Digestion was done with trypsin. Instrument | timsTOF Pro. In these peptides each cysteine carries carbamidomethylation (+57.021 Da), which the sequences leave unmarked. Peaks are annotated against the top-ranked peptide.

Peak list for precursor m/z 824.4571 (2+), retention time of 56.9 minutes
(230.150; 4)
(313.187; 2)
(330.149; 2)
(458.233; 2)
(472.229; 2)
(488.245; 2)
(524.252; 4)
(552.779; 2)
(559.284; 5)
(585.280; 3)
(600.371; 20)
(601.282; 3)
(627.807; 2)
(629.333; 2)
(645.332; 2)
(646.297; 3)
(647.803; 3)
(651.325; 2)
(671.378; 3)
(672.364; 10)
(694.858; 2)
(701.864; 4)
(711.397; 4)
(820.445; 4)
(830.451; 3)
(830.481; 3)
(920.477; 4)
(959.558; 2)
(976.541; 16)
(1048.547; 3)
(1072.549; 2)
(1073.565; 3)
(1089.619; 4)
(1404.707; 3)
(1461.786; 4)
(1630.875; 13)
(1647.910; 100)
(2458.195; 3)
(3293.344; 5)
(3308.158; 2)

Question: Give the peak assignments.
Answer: 600.371 = y6, 976.541 = y9, 1089.619 = y10, 230.150 = b2, 488.245 = b5, 559.284 = b6, 672.364 = b7, 920.477 = b9, 1048.547 = b10, 645.332 = b13++, 694.858 = b14++, 711.397 = y7-NH3, 1647.910 = precursor

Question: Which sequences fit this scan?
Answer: TKSGNAIFTQPSGVLK (99%)

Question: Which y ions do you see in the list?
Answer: y6, y9 and y10.